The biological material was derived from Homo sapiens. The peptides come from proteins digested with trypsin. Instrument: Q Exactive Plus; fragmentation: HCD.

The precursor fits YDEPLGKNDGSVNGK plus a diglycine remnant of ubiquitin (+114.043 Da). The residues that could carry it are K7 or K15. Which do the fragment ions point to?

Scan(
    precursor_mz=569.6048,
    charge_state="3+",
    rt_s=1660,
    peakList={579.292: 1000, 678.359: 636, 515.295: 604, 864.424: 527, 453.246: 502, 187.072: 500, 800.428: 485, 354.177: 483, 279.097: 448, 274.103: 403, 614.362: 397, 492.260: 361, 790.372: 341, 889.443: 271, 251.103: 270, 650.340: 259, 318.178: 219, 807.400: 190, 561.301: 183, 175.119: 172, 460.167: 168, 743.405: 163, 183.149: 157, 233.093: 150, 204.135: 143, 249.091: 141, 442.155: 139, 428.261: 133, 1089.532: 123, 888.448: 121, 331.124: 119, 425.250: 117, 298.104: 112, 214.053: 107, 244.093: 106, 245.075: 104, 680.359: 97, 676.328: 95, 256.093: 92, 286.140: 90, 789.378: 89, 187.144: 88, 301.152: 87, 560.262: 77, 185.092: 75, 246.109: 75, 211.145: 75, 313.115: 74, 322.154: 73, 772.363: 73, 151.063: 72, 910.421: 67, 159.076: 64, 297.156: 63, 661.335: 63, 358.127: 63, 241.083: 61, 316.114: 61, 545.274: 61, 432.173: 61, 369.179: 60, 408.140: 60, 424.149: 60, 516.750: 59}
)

The modified residue is K7: YDEPLGK[+114.0429]NDGSVNGK. It is K7, and not K15, that fits y_2 at 204.135, y_6 at 561.301 and y_7 at 676.328.

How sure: 99%
Fragment assignments:
204.135	y_2
318.178	y_3
561.301	y_6
676.328	y_7
790.372	y_8
1089.532	y_10
545.274	y_10++
650.340	y_12++
279.097	b_2
408.140	b_3
301.152	y_3-NH3
251.103	a_2
Further peaks fit a co-eluting peptide: SGEGEVSGLM[+15.9949]R [z=2] - y_1 175.119, b_3 274.103, y_2 322.154, b_4 331.124, b_5 460.167, y_4 492.260, y_5 579.292, y_6 678.359, y_7 807.400, y_8 864.424